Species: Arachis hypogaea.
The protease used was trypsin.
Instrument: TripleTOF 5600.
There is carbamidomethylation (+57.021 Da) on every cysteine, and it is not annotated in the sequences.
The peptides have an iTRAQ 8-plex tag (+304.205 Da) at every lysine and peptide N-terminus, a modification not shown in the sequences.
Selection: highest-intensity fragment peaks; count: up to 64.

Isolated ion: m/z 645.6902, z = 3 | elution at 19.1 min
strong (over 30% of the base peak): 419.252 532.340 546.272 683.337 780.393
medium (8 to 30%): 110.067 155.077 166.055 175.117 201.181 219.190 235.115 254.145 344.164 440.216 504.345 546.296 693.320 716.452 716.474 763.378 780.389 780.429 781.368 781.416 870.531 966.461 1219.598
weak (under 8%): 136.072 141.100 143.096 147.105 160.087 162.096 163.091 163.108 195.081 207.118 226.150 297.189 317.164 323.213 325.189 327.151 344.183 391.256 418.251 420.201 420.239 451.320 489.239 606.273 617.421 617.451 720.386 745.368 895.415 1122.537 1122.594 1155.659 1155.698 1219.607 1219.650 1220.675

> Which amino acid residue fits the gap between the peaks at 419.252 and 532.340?
The residue mass of leucine or isoleucine (L/I) is 113.084, which matches the gap of 113.088.

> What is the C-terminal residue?
Arginine (R).

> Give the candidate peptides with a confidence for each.
NILAPGVADPHGQWR
Match probability: 99%
Next best: none close

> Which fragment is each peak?
ion	m/z
y1	175.117
a1	391.256
b1	419.252
internal-PHGQ	420.201
internal-PGVAD	440.216
a2	504.345
b2	532.340
y4	546.272
internal-PHGQW	606.273
a3	617.421
y5	683.337
b4	716.452
y6-NH3	763.378
y6	780.389
b6	870.531
y7	895.415
y8	966.461
y10	1122.537
b9	1155.659
y11	1219.598

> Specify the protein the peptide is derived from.
Pectin acetylesterase (Ahy_A01g003776, A0A445ETU5), residues 344 to 358; the same sequence is also encoded elsewhere (other genes: 1).

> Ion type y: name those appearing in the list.
y1, y4, y5, y6, y7, y8, y10 and y11.

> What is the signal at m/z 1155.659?
You are looking at b9 at m/z 1155.659, which corresponds to the first 9 residues (NILAPGVAD), charge 1+.

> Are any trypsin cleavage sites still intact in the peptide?
Count: 0.